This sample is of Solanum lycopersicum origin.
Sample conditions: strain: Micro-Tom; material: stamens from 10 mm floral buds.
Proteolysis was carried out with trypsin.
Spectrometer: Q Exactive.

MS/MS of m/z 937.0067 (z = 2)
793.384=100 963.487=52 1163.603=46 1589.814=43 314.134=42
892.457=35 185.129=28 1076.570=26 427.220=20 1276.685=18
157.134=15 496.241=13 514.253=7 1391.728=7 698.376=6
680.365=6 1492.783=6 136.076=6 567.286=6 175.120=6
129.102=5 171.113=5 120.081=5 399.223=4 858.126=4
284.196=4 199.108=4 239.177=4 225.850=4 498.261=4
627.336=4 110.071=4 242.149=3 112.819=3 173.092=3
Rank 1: ALVPTDLSIAVPEGTYAR [99%]
Modifications: none; Monoisotopic mass: 1871.9993 Da; Mass error: -0.2 ppm; Explained intensity: 86%; Protein: Deoxyuridine 5'-triphosphate nucleotidohydrolase (A0A3Q7EMF7); Residues the ladder does not order: A1-L2, P4-T5, P12-E13, G14-A17
Fragment matches: 136.076 imm Y | 157.134 a2 | 171.113 int. AV | 175.120 y1 | 185.129 b2 | 199.108 int. PT | 284.196 b3 | 314.134 int. PTD | 427.220 int. PTDL | 514.253 int. PTDLS | 567.286 y5 | 627.336 int. PTDLSI | 793.384 y7 | 892.457 y8 | 963.487 y9 | 1076.570 y10 | 1163.603 y11 | 1276.685 y12 | 1391.728 y13 | 1589.814 y15